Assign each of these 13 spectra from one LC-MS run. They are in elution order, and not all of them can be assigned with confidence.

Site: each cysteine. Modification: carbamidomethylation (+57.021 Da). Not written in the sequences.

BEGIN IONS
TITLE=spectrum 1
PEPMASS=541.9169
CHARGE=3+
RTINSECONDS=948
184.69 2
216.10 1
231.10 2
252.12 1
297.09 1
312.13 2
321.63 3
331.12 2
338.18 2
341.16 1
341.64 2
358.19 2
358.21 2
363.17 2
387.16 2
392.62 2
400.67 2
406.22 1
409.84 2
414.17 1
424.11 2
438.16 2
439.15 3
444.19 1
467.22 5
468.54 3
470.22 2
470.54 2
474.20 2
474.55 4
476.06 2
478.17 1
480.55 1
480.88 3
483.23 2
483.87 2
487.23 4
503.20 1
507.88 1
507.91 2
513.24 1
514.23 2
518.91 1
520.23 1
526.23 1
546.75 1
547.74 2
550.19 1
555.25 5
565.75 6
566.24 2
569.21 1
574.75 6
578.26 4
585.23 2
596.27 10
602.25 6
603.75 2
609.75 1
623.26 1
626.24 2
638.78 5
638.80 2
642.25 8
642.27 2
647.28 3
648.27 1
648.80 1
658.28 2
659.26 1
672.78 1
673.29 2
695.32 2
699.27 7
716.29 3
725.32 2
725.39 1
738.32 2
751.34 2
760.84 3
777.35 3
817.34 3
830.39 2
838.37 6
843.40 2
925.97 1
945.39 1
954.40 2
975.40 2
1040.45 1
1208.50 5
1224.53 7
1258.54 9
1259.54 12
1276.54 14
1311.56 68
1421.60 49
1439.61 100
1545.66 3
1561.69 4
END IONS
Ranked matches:
1) ALQSDRDGGQEERY | confident, 99%
Mods: none | Theoretical neutral mass: 1622.7285 Da | Precursor error: +0.2 ppm | Matched intensity: 57%
Interpreted peaks: {"QS internal": 216.10, "y(2)": 338.18, "DRD internal": 387.16, "y(3)": 467.22, "SDRD internal": 474.20, "y(12)+++": 480.55, "QSDR internal": 487.23, "y(9)-NH3++": 546.75, "y(9)++": 555.25, "y(4)-H2O": 578.26, "y(4)": 596.27, "y(11)-H2O++": 647.28, "y(7)": 838.37, "b(8)": 843.40, "y(10)": 1224.53, "y(11)": 1311.56, "y(12)-H2O": 1421.60, "y(12)": 1439.61}

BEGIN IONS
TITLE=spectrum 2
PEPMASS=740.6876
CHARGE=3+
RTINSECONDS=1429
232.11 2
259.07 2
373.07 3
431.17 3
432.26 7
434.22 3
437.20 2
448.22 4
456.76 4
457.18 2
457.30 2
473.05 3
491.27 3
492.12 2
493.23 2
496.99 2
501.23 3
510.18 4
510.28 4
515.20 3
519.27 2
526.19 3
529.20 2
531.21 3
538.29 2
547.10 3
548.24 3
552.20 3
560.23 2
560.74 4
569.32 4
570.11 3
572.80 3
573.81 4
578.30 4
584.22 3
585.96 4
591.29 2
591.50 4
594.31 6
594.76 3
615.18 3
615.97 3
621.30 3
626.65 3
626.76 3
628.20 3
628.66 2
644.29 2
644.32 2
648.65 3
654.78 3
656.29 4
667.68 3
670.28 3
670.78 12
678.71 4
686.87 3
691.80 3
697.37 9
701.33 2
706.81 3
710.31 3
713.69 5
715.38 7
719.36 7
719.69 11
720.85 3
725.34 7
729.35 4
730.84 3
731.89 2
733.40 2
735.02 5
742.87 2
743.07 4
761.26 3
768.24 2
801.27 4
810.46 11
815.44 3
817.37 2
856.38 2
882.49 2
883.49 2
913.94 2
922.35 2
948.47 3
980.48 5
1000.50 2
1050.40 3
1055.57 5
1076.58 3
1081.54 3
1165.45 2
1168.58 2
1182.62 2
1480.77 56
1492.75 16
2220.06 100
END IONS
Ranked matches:
1) GGFNNTHGAAM[Oxidation]AGHAIQHAVSR | fairly confident, 90%
Mods: oxidation on M11 | Theoretical neutral mass: 2219.0403 Da | Precursor error: +0.3 ppm | Matched intensity: 33%
Interpreted peaks: {"y(4)": 432.26, "y(10)++": 538.29, "y(5)": 569.32, "y(11)++": 573.81, "b(14)++": 670.28, "y(6)": 697.37, "parent-NH3+++": 735.02, "y(7)": 810.46, "b(17)-H2O++": 817.37, "b(9)": 856.38, "y(18)-H2O++": 913.94, "y(15)": 1492.75, "parent": 2220.06}

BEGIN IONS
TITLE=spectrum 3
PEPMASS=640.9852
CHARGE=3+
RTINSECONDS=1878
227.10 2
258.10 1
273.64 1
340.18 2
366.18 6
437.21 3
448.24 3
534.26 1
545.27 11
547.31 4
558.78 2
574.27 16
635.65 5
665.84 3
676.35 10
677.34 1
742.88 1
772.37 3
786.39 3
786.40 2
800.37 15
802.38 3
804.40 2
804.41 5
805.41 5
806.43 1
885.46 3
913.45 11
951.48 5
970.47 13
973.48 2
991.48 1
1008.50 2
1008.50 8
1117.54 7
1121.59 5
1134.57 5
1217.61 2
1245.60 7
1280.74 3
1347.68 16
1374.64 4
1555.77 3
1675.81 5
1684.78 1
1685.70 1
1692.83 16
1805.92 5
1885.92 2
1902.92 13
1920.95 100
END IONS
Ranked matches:
1) DIHAHPELGFQEVETAK | confident, 99%
Mods: none | Theoretical neutral mass: 1919.9377 Da | Precursor error: -2.1 ppm | Matched intensity: 80%
Interpreted peaks: {"PE internal": 227.10, "PEL internal": 340.18, "b(3)": 366.18, "b(4)": 437.21, "y(4)": 448.24, "y(5)": 547.31, "b(5)": 574.27, "y(6)": 676.35, "y(13)++": 742.88, "a(7)": 772.37, "y(7)-H2O": 786.40, "b(7)": 800.37, "y(7)": 804.41, "a(8)": 885.46, "b(8)": 913.45, "y(8)": 951.48, "b(9)": 970.47, "y(9)": 1008.50, "b(10)": 1117.54, "y(10)": 1121.59, "a(11)": 1217.61, "b(11)": 1245.60, "y(12)": 1347.68, "b(12)": 1374.64, "y(14)": 1555.77, "y(15)-NH3": 1675.81, "y(15)": 1692.83, "y(16)": 1805.92, "parent": 1920.95}

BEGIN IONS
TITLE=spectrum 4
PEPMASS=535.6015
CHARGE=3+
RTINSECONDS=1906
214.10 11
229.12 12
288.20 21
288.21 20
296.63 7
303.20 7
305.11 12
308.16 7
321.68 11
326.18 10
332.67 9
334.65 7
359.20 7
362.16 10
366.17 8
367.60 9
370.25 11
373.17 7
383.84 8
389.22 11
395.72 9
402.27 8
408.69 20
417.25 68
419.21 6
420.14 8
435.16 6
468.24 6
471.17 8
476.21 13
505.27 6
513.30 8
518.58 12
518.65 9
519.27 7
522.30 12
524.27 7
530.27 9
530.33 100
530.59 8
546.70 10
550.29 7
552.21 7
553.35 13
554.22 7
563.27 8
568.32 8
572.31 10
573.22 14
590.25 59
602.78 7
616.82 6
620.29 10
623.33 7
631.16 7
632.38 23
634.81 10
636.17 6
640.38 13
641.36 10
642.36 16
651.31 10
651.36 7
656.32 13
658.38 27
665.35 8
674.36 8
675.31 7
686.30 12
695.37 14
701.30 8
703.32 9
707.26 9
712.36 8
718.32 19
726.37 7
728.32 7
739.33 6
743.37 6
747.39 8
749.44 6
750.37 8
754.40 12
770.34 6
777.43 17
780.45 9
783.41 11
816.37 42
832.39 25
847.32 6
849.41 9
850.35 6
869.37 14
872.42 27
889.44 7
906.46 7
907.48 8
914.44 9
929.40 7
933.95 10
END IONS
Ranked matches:
1) DELKQSDMQIELR | fairly confident, 90%
Mods: none | Theoretical neutral mass: 1603.7876 Da | Precursor error: -3.0 ppm | Matched intensity: 26%
Interpreted peaks: {"y(2)": 288.20, "b(7)++": 408.69, "y(3)": 417.25, "b(4)-H2O": 468.24, "y(4)-NH3": 513.30, "y(4)": 530.33, "y(5)-H2O": 640.38, "y(5)-NH3": 641.36, "y(5)": 658.38, "b(7)": 816.37, "b(8)-H2O": 929.40}

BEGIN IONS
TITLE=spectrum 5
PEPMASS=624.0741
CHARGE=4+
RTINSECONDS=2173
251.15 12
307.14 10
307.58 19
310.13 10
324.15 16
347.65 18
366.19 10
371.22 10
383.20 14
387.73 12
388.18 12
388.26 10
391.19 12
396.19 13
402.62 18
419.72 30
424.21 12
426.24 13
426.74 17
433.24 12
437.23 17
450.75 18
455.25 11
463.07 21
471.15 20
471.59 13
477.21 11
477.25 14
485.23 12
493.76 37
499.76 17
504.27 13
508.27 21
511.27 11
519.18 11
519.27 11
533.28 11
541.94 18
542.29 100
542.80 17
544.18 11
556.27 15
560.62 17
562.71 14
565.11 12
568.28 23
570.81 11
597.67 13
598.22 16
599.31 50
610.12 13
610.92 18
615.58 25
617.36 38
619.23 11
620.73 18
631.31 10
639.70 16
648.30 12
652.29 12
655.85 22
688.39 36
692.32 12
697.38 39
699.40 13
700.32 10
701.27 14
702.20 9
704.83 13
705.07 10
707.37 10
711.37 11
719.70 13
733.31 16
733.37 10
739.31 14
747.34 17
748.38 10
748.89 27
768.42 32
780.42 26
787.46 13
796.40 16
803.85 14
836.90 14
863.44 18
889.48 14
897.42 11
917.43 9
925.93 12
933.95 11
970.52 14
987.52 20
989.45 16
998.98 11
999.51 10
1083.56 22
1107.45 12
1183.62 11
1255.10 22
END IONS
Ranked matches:
1) FLHWLATEGQINPPDEKEAVAK | fairly confident, 90%
Mods: none | Theoretical neutral mass: 2492.2700 Da | Precursor error: -1.1 ppm | Matched intensity: 28%
Interpreted peaks: {"y(7)++": 387.73, "y(4)": 388.26, "b(7)-H2O++": 426.24, "LHW internal": 437.23, "y(9)++": 493.76, "b(8)++": 499.76, "HWLA internal": 508.27, "b(9)-H2O++": 519.27, "y(10)-H2O++": 533.28, "y(10)++": 542.29, "y(11)++": 599.31, "y(12)++": 655.85, "b(5)": 697.38, "y(13)-NH3++": 711.37, "y(14)++": 748.38, "b(6)": 768.42, "y(16)++": 863.44, "y(8)": 889.48, "y(10)": 1083.56}

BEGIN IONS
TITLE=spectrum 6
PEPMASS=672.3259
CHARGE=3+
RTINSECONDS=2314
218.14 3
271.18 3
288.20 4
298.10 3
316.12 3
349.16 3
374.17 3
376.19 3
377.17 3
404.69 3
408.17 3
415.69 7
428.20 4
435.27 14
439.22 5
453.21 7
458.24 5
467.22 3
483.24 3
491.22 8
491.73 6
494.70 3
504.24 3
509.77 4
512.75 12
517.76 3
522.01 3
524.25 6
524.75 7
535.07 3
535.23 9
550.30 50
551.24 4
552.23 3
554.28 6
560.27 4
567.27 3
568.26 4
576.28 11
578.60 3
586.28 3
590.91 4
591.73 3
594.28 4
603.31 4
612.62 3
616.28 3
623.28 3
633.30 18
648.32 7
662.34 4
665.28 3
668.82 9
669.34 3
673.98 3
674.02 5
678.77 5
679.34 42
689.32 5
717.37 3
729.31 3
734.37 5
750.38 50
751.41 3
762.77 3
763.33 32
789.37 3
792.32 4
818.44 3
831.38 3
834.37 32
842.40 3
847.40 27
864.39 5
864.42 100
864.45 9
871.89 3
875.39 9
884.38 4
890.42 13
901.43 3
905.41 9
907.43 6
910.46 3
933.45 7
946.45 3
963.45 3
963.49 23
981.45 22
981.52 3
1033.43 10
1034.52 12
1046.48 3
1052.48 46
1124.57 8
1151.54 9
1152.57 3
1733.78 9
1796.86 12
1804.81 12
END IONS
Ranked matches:
1) FAPNHADLDAVNAEDFLR | confident, 99%
Mods: none | Theoretical neutral mass: 2013.9545 Da | Precursor error: +0.7 ppm | Matched intensity: 57%
Interpreted peaks: {"y(3)++": 218.14, "y(2)-NH3": 271.18, "y(2)": 288.20, "AED-H2O internal": 298.10, "AED internal": 316.12, "DFL internal": 376.19, "b(7)++": 377.17, "y(3)": 435.27, "b(9)++": 491.22, "PNHAD internal": 535.23, "y(4)": 550.30, "b(5)": 567.27, "b(11)++": 576.28, "b(12)++": 633.30, "b(13)++": 668.82, "y(5)": 679.34, "y(6)": 750.38, "y(7)-NH3": 847.40, "b(16)++": 864.39, "y(7)": 864.42, "y(16)-NH3++": 890.42, "y(8)-NH3": 946.45, "b(9)-H2O": 963.45, "y(8)": 963.49, "b(9)": 981.45, "y(9)": 1034.52, "b(10)": 1052.48, "b(11)": 1151.54, "y(16)": 1796.86}

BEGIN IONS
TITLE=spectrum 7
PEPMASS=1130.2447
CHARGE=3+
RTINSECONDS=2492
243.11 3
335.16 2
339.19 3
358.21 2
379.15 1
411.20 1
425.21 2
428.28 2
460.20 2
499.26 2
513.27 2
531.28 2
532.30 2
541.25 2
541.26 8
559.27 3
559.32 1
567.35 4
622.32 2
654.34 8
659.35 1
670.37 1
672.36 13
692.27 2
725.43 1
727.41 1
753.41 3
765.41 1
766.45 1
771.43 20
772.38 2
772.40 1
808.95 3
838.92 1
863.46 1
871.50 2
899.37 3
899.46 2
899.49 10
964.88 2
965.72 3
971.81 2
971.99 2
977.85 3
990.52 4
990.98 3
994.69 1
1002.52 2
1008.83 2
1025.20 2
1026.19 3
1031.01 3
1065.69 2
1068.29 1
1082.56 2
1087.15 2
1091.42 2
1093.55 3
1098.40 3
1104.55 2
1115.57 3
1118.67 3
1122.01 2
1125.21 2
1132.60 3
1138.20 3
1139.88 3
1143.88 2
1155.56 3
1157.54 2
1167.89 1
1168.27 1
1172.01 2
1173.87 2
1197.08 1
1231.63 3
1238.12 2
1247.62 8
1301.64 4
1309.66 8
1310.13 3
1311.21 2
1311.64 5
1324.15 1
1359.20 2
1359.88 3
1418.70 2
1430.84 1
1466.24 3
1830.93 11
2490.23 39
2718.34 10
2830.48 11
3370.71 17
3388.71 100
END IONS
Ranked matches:
1) TDVAATLVQPGQFTEPGPGLTVYAQSIDRDNK | fairly confident, 90%
Mods: none | Theoretical neutral mass: 3387.6947 Da | Precursor error: +5.2 ppm | Matched intensity: 59%
Interpreted peaks: {"a(6)": 531.28, "b(6)-H2O": 541.26, "b(6)": 559.27, "b(7)-H2O": 654.34, "b(7)": 672.36, "b(8)-H2O": 753.41, "b(8)": 771.43, "y(15)++": 838.92, "a(9)": 871.50, "b(9)": 899.49, "y(18)-NH3++": 971.99, "y(29)+++": 1025.20, "y(19)++": 1031.01, "y(20)++": 1104.55, "y(22)++": 1197.08, "y(24)++": 1309.66, "b(13)-NH3": 1311.64, "y(25)++": 1359.20, "y(27)++": 1466.24, "y(17)": 1830.93, "y(23)": 2490.23, "y(26)": 2830.48, "parent": 3388.71}

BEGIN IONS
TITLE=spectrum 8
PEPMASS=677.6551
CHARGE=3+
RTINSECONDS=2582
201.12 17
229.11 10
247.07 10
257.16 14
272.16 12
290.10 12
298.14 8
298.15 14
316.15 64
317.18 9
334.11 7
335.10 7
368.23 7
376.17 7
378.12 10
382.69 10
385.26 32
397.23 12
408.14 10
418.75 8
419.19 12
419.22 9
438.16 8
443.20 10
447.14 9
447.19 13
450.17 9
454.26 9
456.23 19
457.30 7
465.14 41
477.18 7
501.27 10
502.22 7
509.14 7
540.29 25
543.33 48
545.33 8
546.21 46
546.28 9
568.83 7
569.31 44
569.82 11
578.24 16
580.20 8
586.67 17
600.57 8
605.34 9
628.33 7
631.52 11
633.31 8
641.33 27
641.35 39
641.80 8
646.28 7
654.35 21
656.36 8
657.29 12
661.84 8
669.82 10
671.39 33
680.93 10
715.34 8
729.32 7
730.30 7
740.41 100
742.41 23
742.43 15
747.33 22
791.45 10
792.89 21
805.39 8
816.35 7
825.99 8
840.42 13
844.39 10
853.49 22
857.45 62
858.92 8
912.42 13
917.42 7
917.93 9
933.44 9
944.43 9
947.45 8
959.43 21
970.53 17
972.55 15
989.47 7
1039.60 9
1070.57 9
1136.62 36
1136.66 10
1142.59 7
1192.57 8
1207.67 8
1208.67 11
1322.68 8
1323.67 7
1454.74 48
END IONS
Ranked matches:
1) LSDMMMDAPWIVTHVER | confident, 99%
Mods: none | Theoretical neutral mass: 2029.9424 Da | Precursor error: +0.5 ppm | Matched intensity: 31%
Interpreted peaks: {"b(2)": 201.12, "b(3)-H2O": 298.14, "b(3)": 316.15, "SDM internal": 334.11, "a(4)": 419.19, "b(4)": 447.19, "SDMM internal": 465.14, "y(4)": 540.29, "b(5)": 578.24, "y(5)": 641.35, "y(11)++": 661.84, "y(6)": 740.41, "y(13)++": 792.89, "y(7)": 853.49, "y(16)++": 959.43, "y(9)": 1136.62, "y(10)": 1207.67, "y(10) isotope": 1208.67, "y(11)": 1322.68}

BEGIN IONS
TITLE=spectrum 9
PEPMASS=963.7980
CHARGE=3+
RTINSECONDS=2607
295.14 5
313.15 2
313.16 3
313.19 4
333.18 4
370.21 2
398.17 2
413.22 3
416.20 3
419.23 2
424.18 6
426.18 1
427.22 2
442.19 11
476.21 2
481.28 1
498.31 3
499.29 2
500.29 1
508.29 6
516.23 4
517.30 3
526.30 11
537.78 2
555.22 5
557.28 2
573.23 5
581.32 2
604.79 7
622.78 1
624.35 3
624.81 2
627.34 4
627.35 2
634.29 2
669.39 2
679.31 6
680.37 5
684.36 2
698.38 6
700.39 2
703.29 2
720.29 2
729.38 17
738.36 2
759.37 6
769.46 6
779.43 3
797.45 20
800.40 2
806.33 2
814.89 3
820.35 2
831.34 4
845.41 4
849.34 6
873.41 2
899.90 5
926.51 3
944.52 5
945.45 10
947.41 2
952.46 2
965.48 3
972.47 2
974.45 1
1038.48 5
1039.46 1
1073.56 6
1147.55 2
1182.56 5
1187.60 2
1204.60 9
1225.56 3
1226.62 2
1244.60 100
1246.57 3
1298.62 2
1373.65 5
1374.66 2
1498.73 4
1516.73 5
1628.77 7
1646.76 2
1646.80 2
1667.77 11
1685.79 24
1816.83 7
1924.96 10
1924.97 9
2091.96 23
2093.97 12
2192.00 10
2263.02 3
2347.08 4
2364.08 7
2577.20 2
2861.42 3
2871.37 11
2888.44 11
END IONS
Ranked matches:
1) GAALGGVTAVFEMPNTEPTTTDPDALADK | confident, 99%
Mods: none | Theoretical neutral mass: 2888.3750 Da | Precursor error: -1.0 ppm | Matched intensity: 60%
Interpreted peaks: {"b(4)": 313.19, "y(3)": 333.18, "b(5)": 370.21, "b(6)": 427.22, "PNTE internal": 442.19, "a(7)": 498.31, "y(5)-H2O": 499.29, "b(7)-H2O": 508.29, "PTTTD internal": 516.23, "y(5)": 517.30, "b(7)": 526.30, "b(8)": 627.35, "b(9)-H2O": 680.37, "b(9)": 698.38, "y(7)": 729.38, "a(10)": 769.46, "b(10)-H2O": 779.43, "b(10)": 797.45, "y(17)-H2O++": 899.90, "b(11)-H2O": 926.51, "b(11)": 944.52, "y(9)": 945.45, "b(12)": 1073.56, "y(11)": 1147.55, "y(22)++": 1182.56, "b(13)": 1204.60, "y(12)": 1244.60, "y(13)": 1373.65, "b(16)-H2O": 1498.73, "b(16)": 1516.73, "b(17)-NH3": 1628.77, "y(16)-H2O": 1667.77, "y(16)": 1685.79, "y(17)": 1816.83, "y(20)": 2192.00, "y(21)": 2263.02, "y(22)-NH3": 2347.08, "y(22)": 2364.08, "y(25)": 2577.20}

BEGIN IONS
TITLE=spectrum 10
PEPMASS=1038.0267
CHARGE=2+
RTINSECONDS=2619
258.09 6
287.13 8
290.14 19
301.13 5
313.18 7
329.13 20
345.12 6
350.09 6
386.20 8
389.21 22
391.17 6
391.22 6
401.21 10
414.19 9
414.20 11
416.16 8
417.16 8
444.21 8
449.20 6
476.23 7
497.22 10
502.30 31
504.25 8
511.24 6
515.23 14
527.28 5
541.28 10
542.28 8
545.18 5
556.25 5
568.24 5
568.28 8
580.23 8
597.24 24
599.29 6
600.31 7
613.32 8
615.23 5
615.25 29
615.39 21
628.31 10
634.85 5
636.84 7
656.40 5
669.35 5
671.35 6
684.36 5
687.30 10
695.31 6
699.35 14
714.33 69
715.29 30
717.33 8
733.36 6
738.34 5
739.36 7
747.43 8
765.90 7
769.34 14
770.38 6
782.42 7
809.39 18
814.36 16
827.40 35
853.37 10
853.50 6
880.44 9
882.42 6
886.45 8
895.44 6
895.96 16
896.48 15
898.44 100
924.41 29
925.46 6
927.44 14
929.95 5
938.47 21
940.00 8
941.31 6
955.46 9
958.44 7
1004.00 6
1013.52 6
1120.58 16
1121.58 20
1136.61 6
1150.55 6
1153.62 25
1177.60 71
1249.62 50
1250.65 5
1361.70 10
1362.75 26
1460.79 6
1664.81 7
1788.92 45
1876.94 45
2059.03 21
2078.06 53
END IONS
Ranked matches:
1) AQSPCAVLAGPYNMILVDR | confident, 99%
Mods: only the fixed ones | Theoretical neutral mass: 2074.0340 Da | Precursor error: +2.4 ppm | Matched intensity: 44%
Interpreted peaks: {"b(3)": 287.13, "y(2)": 290.14, "PCA internal": 329.13, "SPC internal": 345.12, "y(3)": 389.21, "SPCA internal": 416.16, "y(4)": 502.30, "b(6)-H2O": 597.24, "b(6)": 615.25, "y(5)": 615.39, "b(7)": 714.33, "b(8)-H2O": 809.39, "b(8)": 827.40, "b(9)-H2O": 880.44, "y(16)-NH3++": 886.45, "b(9)": 898.44, "y(17)-NH3++": 929.95, "y(17)++": 938.47, "b(10)": 955.46, "y(9)": 1120.58, "y(9) isotope": 1121.58, "y(10)": 1177.60, "y(12)": 1361.70, "y(13)": 1460.79, "y(16)": 1788.92}
Probable second peptide in the scan: DQGIDGEVLLIADGNGDFTK, charge 2, m/z 1039.00; its peaks: b(4) 414.19, y(7) 738.34, b(8) 814.36, y(8) 853.37, y(9) 924.41, b(9) 927.44

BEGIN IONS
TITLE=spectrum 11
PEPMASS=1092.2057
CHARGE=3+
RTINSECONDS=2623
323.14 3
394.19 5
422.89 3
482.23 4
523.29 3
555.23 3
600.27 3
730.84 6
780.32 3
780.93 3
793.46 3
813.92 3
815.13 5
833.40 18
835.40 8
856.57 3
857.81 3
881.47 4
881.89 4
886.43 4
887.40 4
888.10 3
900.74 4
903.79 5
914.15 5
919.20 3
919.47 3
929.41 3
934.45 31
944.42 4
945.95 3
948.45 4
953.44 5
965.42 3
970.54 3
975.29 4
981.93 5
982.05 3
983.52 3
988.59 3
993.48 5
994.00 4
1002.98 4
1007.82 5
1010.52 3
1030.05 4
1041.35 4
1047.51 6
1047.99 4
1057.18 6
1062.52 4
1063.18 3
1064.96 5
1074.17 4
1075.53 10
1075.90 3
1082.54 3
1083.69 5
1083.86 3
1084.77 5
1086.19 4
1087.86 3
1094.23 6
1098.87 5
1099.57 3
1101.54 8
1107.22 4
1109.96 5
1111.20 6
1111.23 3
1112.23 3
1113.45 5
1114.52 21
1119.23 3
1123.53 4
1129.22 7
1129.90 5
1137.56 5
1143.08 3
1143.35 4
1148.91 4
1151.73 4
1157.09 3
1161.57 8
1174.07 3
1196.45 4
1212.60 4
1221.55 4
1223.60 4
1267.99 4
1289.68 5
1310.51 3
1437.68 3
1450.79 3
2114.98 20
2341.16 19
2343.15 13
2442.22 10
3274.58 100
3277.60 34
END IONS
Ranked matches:
1) LREGVEMIM[Oxidation]PGDNAELDVELITPIAM[Oxidation]EEK | leaning, 70%
2) LREGVEM[Oxidation]IMPGDNAELDVELITPIAM[Oxidation]EEK | doubtful, 20%
The fragments leave the site open.
Interpreted peaks for the first candidate: {"y(7)": 833.40, "b(16)++": 886.43, "y(8)": 934.45, "b(18)++": 993.48, "b(9)": 1075.53, "parent-H2O+++": 1086.19, "b(20)++": 1114.52, "y(21)++": 1174.07, "b(22)-H2O++": 1212.60, "y(11)": 1289.68, "b(19)": 2114.98, "b(21)": 2341.16, "b(22)": 2442.22}

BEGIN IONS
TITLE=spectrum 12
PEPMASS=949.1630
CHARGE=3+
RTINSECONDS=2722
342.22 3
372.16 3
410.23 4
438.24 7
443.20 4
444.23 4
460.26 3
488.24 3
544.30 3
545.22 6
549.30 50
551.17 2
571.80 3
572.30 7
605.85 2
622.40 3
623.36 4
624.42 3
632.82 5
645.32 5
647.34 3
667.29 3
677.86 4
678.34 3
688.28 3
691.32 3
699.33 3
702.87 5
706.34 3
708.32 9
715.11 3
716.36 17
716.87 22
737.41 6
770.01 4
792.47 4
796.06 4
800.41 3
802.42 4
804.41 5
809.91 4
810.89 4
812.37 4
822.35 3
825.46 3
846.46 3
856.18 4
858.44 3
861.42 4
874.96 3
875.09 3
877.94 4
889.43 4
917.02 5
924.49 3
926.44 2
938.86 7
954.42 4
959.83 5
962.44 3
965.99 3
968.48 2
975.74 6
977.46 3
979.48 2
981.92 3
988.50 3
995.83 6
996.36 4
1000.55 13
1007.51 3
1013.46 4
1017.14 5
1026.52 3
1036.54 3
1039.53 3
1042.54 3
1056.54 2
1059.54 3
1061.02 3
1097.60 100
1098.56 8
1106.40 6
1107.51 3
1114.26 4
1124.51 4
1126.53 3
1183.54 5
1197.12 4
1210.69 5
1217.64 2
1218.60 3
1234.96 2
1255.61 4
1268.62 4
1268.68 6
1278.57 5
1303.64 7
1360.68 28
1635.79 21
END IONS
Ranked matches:
1) VLAGNPATTFTSEAAFGLPPGVTVADVSR | fairly confident, 90%
Mods: none | Theoretical neutral mass: 2844.4658 Da | Precursor error: +0.5 ppm | Matched intensity: 40%
Interpreted peaks: {"b(5)-NH3": 438.24, "y(11)++": 549.30, "y(12)++": 605.85, "b(7)": 623.36, "b(9)": 825.46, "y(8)": 846.46, "y(18)-H2O++": 877.94, "y(10)": 1000.55, "b(11)-NH3": 1056.54, "y(11)": 1097.60, "y(12)": 1210.69, "b(14)": 1360.68, "b(17)": 1635.79}

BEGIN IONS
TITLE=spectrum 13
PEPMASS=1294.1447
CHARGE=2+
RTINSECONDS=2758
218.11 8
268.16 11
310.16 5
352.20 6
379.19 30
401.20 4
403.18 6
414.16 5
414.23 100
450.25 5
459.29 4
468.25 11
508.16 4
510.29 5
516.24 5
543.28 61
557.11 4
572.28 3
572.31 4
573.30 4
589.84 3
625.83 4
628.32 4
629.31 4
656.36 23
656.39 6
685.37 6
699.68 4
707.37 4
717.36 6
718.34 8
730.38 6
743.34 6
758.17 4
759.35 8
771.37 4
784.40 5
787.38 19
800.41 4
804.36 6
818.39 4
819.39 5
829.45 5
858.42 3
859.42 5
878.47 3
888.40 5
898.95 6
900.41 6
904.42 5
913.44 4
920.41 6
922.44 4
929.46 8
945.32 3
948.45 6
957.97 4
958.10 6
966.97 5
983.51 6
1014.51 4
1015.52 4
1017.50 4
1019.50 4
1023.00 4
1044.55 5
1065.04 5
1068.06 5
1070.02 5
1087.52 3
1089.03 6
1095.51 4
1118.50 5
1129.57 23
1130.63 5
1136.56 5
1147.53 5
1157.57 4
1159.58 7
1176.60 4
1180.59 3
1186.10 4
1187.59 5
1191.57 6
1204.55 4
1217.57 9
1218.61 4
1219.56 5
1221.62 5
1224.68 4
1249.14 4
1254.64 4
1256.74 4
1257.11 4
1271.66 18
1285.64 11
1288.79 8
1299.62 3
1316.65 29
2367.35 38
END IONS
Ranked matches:
1) LTELDGMGTVEAVAASIDSALEPVAAG | fairly confident, 90%
Mods: none | Theoretical neutral mass: 2586.2735 Da | Precursor error: +0.5 ppm | Matched intensity: 40%
Interpreted peaks: {"PVA internal": 268.16, "TVEA internal": 401.20, "SIDS internal": 403.18, "y(5)": 414.23, "y(6)": 543.28, "b(5)": 572.28, "b(6)": 629.31, "y(7)": 656.36, "b(9)-H2O": 900.41, "y(10)": 929.46, "b(10)": 1017.50, "y(12)": 1129.57, "b(12)": 1217.57, "y(14)": 1271.66, "parent-NH3++": 1285.64, "b(13)": 1316.65}

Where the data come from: Sample species: Caulobacter vibrioides NA1000. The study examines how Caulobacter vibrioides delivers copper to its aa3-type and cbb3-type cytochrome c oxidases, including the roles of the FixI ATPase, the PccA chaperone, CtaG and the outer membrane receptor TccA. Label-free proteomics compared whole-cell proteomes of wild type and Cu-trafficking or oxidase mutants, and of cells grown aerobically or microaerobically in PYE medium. Conditions of this sample: strain: NA1000; material: whole cells. The protein sample was treated with trypsin for digestion. The mass spectrometer used for acquisition was timsTOF Pro.